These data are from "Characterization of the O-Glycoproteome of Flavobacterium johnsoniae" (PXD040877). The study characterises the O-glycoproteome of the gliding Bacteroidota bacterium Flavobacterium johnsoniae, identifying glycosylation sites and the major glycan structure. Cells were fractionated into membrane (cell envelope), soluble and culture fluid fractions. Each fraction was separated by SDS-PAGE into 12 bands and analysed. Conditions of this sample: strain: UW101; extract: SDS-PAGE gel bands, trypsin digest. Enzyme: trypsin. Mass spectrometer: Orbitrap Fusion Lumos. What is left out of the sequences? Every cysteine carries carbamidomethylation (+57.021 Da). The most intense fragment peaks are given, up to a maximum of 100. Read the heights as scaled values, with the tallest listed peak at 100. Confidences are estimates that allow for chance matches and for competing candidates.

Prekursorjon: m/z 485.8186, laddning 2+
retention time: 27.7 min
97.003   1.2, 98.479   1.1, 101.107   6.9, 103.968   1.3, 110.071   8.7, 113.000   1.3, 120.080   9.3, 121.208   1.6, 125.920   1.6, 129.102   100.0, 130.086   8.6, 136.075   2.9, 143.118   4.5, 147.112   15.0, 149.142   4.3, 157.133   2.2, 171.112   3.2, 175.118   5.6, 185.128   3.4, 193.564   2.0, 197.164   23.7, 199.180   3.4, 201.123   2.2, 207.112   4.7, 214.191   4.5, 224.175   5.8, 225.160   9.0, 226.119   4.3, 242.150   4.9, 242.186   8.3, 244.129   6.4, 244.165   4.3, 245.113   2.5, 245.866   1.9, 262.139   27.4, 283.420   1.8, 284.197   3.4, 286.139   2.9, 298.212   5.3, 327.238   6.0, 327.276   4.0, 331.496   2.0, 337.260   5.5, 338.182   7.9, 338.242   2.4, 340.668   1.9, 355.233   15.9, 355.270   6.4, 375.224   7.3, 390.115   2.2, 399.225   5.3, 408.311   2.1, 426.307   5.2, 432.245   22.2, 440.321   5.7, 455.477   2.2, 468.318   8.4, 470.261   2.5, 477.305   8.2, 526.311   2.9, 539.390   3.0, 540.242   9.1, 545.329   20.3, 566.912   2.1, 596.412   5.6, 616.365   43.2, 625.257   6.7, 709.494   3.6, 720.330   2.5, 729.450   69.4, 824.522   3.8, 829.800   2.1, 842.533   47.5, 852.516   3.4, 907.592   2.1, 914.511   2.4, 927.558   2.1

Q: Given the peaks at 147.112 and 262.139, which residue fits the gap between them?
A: Difference 115.027, in line with aspartate (D) (residue mass 115.027).

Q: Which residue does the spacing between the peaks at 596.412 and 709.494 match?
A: The match is leucine or isoleucine (L/I): gap 113.082, residue mass 113.084.

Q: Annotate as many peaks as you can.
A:
101.107  a1
129.102  y1-H2O
130.086  y1-NH3
143.118  internal LG-CO
147.112  y1
157.133  internal IA-CO
171.112  internal LG
185.128  internal IA
214.191  a2
224.175  b2-H2O
225.160  b2-NH3
242.150  internal ALG
242.186  b2
244.129  y2-H2O
245.113  y2-NH3
262.139  y2
284.197  internal LGI
286.139  internal GID
298.212  internal LIA
327.276  a3
337.260  b3-H2O
338.242  b3-NH3
355.233  internal IALG
355.270  b3
375.224  y3
399.225  internal LGID
426.307  b4
432.245  y4
477.305  precursor-NH3(2+)
539.390  b5
545.329  y5
596.412  b6
616.365  y6
709.494  b7
729.450  y7
824.522  b8
842.533  y8

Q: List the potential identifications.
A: KLIALGIDK
Reliability: 99%

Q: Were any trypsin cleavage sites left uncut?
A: After K1; 1 in total.

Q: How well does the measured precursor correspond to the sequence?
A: Error in ppm: +0.4 (calculated m/z 485.8184).